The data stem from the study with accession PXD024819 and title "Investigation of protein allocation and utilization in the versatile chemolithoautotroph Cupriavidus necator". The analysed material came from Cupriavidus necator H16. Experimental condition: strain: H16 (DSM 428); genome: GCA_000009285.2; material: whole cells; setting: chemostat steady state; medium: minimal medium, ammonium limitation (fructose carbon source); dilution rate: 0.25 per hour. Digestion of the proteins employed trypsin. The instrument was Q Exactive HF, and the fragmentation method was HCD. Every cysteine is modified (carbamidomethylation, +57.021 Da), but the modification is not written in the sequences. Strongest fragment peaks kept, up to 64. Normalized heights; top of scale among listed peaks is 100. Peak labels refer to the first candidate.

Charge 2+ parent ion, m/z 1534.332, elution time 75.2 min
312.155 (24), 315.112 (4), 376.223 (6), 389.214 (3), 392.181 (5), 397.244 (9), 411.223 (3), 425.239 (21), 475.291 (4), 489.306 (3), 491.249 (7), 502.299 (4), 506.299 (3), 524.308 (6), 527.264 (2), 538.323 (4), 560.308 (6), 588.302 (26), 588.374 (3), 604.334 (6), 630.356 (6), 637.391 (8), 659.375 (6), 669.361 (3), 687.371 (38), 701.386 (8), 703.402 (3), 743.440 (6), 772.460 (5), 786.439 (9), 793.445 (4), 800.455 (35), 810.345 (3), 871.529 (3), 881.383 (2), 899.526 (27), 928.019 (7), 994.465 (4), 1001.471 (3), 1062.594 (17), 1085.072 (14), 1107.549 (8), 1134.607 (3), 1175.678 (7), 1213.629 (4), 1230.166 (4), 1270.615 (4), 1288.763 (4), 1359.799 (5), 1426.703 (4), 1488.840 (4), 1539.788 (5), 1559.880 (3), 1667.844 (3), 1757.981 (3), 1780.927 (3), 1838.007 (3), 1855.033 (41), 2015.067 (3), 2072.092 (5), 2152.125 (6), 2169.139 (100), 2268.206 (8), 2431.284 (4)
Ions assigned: 389.214 y3 +QNK, 502.299 y4 +L, 630.356 y5 +Q, 743.440 y6 +I, 1062.594 y9 +YGV, 1175.678 y10 +I, 1288.763 y11 +L, 1359.799 y12 +A, 1488.840 y13 +E, 1559.880 y14 +A, 1757.981 y16 +PT, 1855.033 y17 +P, 928.019 y17^2+, 2015.067 y18 +C, 2072.092 y19 +G, 1085.072 y20^2+ +P, 2268.206 y21 +V, 1134.607 y21^2+, 2431.284 y22 +Y, 524.308 b5, 637.391 b6 +I, 800.455 b7 +Y, 899.526 b8 +V, 1213.629 b11 +PGC, 2169.139 b20, 1838.007 y17-17, 2152.125 y20-17, 506.299 b5-18, 772.460 a7, 871.529 a8, 312.155 internal PVD, 315.112 internal PGC, 376.223 internal IYV, 392.181 internal DIY, 411.223 internal VPVD, 425.239 internal PVDI, 491.249 internal VDIY, 588.302 internal PVDIY, 687.371 internal PVDIYV
Peptide: IVPVDIYVPGCPPTAEALIYGVIQLQNK - 98%
Elemental formula: C142H227N33O40S
Calculated mass: 3066.6464 Da
Explained intensity: 81%
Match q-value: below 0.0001
Species: Cupriavidus necator
Observed mass: 3066.649 Da